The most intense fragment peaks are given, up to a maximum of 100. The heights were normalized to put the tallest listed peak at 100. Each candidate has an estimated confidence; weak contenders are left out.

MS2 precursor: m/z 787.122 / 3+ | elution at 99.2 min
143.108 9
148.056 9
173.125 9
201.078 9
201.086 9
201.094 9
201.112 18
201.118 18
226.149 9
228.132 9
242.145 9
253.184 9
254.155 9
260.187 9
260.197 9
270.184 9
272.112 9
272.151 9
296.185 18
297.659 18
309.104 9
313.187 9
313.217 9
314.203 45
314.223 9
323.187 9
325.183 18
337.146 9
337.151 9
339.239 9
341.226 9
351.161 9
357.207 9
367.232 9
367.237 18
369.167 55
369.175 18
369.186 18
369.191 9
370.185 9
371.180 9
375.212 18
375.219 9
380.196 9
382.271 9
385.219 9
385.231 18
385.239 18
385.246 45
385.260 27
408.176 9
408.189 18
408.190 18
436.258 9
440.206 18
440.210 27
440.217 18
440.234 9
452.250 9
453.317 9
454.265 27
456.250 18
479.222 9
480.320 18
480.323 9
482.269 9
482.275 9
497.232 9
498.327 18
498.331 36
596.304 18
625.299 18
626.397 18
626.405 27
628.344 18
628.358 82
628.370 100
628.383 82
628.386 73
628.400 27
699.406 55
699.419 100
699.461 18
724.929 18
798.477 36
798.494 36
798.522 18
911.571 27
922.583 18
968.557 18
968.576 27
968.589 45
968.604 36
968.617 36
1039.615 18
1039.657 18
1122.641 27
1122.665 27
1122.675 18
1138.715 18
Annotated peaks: 260.197 (y2 +LK); 375.219 (y3 +D); 628.370 (y6 +PGV); 699.406 (y7 +A); 798.477 (y8 +V); 911.571 (y9 +L); 968.576 (y10 +G); 1039.615 (y11 +A); 314.203 (b3 +SLL); 385.246 (b4 +A); 498.327 (b5 +L); 626.397 (b6 +Q); 357.207 (y3-H2O); 367.232 (b4-H2O); 480.320 (b5-H2O); 173.125 (a2); 270.184 (internal-VVA); 313.187 (internal-ALQ); 369.175 (internal-PGVD); 440.217 (internal-PAAAE)
Best match: SLLALQGPAAAEVVAGLVAPGVDLK 99%
Mods: none
Elemental formula: C107H183N27O32
Monoisotopic mass: 2358.3522 Da
Intensity explained: 24%
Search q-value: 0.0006
Protein: Aminomethyltransferase (CHLRE_03g193750v5, A0A2K3DYI9)
Protein positions: 188-212
Taxon: Chlamydomonas reinhardtii
Order taken from the database: S1-L3, G7-V14, P20-V22, L24-K25

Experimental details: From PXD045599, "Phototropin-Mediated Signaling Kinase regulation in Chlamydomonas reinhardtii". Species of origin: Chlamydomonas reinhardtii. Digestion: trypsin. Instrument used: TripleTOF 5600.